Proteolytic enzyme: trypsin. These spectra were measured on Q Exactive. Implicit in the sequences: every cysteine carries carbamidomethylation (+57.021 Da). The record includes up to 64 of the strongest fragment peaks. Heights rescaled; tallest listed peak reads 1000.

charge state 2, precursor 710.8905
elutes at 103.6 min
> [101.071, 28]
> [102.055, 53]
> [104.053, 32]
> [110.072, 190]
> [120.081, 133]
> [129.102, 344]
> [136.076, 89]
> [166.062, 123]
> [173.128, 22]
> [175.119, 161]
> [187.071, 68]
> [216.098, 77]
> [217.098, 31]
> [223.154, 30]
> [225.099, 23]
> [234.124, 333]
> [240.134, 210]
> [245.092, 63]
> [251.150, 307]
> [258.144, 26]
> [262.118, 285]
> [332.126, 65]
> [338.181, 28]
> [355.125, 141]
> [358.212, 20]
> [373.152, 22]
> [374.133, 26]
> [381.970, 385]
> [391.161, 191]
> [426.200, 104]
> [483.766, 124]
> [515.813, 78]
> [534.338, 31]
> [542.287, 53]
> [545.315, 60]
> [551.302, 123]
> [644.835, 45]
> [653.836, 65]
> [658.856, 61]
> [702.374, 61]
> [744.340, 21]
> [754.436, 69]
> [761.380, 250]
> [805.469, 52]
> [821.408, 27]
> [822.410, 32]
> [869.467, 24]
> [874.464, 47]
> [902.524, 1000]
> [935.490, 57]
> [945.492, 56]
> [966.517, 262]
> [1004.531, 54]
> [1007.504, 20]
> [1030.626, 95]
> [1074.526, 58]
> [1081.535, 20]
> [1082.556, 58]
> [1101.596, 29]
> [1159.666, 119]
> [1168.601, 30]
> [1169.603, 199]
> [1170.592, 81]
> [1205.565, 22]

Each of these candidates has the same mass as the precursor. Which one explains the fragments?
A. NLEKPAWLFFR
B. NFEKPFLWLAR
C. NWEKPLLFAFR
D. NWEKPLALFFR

Choose B, NFEKPFLWLAR. The counts of b and y ions that match are 1 for A, 9 for B, 1 for C and 1 for D.

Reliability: high, 99%
Peak identities: y1 (175.119); y4 (545.315); y6 (805.469); y7 (902.524); y8 (1030.626); y8^2 (515.813); y9 (1159.666); b2 (262.118); b3 (391.161); b2-17 (245.092); b3-18 (373.152); b3-17 (374.133); a2 (234.124); prec-17^2 (702.374); int(PFL) (358.212); immonium E (102.055); immonium F (120.081)